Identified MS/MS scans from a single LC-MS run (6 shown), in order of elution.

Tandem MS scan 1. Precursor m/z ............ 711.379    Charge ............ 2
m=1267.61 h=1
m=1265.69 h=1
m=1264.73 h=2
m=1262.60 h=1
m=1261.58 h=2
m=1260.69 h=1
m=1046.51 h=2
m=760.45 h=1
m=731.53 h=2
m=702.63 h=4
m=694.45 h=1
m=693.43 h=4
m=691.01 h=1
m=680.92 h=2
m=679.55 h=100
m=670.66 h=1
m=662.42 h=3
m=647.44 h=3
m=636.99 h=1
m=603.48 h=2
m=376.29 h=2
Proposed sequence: (tmtpro)-AAGVQGPSQM(ox)R, probability 90%
Modifications: a TMTpro tag on the N-terminus and oxidation on M10
Monoisotopic mass: 1420.7417 Da
Explained intensity: 4%
Cleavages seen: 1 of 10
Ion assignments:
702.63: prec-H2O^2+
731.53: b_5

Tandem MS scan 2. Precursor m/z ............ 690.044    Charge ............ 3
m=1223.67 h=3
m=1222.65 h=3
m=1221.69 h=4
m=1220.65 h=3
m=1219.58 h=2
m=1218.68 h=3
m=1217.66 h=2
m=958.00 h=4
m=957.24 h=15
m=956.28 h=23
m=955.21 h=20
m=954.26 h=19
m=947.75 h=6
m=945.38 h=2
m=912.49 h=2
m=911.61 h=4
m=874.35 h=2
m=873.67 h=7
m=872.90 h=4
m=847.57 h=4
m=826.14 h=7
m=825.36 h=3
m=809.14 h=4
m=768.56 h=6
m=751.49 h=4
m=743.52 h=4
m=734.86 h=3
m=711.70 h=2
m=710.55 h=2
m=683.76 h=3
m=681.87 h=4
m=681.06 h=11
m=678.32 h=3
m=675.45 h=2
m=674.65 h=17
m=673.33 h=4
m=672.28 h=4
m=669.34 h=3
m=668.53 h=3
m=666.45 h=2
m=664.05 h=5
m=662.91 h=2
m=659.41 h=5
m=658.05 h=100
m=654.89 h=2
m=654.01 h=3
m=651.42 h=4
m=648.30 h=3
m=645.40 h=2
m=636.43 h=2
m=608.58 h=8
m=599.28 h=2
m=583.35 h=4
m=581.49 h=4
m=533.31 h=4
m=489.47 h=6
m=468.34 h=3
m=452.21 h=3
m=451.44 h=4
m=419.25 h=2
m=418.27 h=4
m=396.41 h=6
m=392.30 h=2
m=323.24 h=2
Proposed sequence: (tmtpro)-FMPAPQDADSK(tmtpro)PR, probability 90%
Modifications: a TMTpro tag on the N-terminus and a TMTpro tag on K11
Monoisotopic mass: 2067.1068 Da
Explained intensity: 11%
Cleavages seen: 5 of 12
Ion assignments:
674.65: b_10-NH3^2+
947.75: b_12^2+
659.41: y_9^2+
743.52: y_11^2+
751.49: b_4
809.14: y_12^2+
583.35: b_2
1220.65: y_8

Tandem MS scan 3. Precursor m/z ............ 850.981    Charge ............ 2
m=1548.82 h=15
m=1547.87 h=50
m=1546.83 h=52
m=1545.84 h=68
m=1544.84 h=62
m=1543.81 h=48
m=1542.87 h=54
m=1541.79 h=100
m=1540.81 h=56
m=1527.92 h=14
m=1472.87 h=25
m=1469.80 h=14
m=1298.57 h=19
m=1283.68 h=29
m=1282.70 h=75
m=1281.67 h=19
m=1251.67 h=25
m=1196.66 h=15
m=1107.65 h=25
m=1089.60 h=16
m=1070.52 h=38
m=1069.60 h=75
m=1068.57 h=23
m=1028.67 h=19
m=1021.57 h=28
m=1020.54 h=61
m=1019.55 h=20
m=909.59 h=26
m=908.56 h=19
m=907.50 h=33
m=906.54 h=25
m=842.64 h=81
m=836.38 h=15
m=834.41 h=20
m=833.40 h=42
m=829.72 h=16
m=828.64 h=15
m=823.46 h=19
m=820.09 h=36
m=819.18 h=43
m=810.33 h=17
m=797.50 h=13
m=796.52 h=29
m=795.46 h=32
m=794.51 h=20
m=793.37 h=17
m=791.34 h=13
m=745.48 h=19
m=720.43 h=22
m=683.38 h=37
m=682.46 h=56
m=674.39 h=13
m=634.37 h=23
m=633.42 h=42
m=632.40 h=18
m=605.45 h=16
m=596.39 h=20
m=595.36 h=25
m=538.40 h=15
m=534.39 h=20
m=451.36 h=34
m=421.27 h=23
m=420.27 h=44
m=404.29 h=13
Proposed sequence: (tmtpro)-DGGVC(cam)LLSGSK(tmtpro), probability 99%
Modifications: a TMTpro tag on the N-terminus, carbamidomethylation on C5 and a TMTpro tag on K11
Monoisotopic mass: 1699.9424 Da
Explained intensity: 21%
Cleavages seen: 9 of 10
Ion assignments:
682.46: y_4
420.27: b_1
633.42: b_4
451.36: y_1
795.46: y_5
595.36: y_3
906.54: b_6
1068.57: y_7
1019.55: b_7
534.39: b_3
1281.67: y_10
908.56: y_6
632.40: y_10-H2O^2+
793.37: b_5
605.45: a_4
538.40: y_2

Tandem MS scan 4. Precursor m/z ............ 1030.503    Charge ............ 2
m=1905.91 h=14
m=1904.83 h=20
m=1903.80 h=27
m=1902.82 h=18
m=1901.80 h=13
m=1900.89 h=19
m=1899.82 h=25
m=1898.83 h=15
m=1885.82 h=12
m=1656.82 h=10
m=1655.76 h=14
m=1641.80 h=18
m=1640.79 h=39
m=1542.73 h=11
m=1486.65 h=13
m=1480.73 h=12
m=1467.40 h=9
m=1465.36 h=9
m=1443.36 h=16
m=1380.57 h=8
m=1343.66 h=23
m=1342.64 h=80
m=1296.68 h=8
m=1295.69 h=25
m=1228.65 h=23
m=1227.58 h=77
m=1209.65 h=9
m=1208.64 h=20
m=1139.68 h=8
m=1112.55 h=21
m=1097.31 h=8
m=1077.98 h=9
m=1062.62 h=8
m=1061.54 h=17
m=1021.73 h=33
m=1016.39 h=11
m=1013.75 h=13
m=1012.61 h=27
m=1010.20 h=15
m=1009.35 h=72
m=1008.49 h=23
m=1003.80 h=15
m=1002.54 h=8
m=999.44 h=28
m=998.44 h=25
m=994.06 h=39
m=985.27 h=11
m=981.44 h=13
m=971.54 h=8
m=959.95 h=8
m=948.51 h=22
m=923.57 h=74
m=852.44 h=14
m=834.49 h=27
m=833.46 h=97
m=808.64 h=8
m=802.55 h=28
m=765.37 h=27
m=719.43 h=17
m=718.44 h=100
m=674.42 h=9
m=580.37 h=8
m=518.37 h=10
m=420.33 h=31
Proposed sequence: (tmtpro)-DC(cam)GQSFLDDTVITER, probability 99%
Modifications: a TMTpro tag on the N-terminus and carbamidomethylation on C2
Monoisotopic mass: 2058.9853 Da
Explained intensity: 57%
Cleavages seen: 11 of 14
Ion assignments:
718.44: y_6
833.46: y_7
1342.64: b_9
1227.58: b_8
1640.79: y_14
1021.73: prec-H2O^2+
420.33: b_1
999.44: b_6
765.37: b_4
1295.69: y_11
1343.66: b_9 isotope
1228.65: b_8 isotope
948.51: y_8
1112.55: b_7
1208.64: y_10
1641.80: y_14 isotope
719.43: y_6 isotope
1061.54: y_9
852.44: b_5
1655.76: b_12
981.44: b_6-H2O
1885.82: b_14
1480.73: y_13
1542.73: b_11
518.37: y_4
1656.82: b_12 isotope
1209.65: y_10 isotope
971.54: a_6
1296.68: y_11 isotope
580.37: b_2
1062.62: y_9 isotope

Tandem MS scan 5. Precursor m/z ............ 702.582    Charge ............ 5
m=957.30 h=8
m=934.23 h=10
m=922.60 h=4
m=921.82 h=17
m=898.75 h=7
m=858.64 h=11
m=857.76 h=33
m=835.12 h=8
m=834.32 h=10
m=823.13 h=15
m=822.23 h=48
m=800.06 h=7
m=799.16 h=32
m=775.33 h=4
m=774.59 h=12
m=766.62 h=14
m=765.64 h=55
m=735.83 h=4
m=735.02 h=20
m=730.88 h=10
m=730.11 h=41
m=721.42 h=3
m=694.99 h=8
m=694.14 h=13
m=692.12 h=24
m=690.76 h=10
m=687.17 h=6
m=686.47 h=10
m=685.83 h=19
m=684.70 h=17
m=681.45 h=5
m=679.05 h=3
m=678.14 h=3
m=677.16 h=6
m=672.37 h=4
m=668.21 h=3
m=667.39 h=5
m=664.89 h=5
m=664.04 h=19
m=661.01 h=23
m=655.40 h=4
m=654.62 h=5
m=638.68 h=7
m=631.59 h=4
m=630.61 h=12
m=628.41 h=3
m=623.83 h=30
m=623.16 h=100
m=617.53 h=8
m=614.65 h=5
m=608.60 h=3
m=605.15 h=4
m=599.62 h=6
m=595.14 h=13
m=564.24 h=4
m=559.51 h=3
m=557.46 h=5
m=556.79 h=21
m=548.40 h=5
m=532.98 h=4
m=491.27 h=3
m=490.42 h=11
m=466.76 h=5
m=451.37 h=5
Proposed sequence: (tmtpro)-GAAAQGQTHTVAAQAQALAAQAAVAVHAVQTHR, probability 90%
Modifications: a TMTpro tag on the N-terminus
Monoisotopic mass: 3507.8732 Da
Explained intensity: 36%
Cleavages seen: 9 of 32
Ion assignments:
765.64: y_15^2+
822.23: y_16^2+
730.11: y_14^2+
857.76: y_17^2+
799.16: b_14^2+
735.02: b_13^2+
664.04: b_11^2+
921.82: y_18^2+
630.61: y_12^2+
934.23: b_17^2+
686.47: b_5-NH3

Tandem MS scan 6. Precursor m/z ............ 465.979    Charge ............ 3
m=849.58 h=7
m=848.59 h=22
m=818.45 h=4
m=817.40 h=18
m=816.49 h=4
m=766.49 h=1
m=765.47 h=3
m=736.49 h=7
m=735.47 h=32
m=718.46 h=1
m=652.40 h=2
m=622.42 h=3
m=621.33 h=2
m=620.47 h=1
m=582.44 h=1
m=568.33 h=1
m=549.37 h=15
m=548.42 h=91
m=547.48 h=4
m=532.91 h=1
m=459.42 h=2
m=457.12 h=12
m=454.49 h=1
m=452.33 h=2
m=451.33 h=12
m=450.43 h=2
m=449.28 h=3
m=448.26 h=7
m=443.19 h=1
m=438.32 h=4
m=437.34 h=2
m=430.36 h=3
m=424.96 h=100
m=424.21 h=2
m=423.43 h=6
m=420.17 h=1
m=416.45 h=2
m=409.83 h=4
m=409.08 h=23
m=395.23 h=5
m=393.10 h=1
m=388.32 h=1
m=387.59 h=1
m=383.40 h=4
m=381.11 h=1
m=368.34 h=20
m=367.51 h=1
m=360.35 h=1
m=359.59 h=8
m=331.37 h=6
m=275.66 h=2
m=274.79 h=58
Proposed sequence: (tmtpro)-GFILLPK(tmtpro), probability 90%
Modifications: a TMTpro tag on the N-terminus and a TMTpro tag on K7
Monoisotopic mass: 1394.9147 Da
Explained intensity: 72%
Cleavages seen: 4 of 6
Ion assignments:
424.96: b_5^2+
548.42: y_2
274.79: y_2^2+
735.47: b_4
848.59: b_5
368.34: b_4^2+
549.37: y_2 isotope
451.33: y_1
736.49: b_4 isotope
849.58: b_5 isotope
331.37: y_3^2+
622.42: b_3
452.33: y_1 isotope

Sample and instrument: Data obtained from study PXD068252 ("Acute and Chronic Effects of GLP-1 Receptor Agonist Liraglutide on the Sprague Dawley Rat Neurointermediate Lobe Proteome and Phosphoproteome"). This sample is of Rattus norvegicus origin. Trypsin digestion, TMTpro 16-plex labelling, high pH reversed-phase fractionation (20 fractions), optional TiO2/FeNTA phosphopeptide enrichment, nano-LC-MS/MS on Orbitrap Fusion Lumos. Sample conditions: material: neurointermediate lobe of pituitary; strain: Sprague Dawley; fraction: 12. The digest was prepared with trypsin. Mass spectrometer: Orbitrap Fusion Lumos. Fragmentation method: CID. Expect fragment mass errors of up to 0.5 m/z.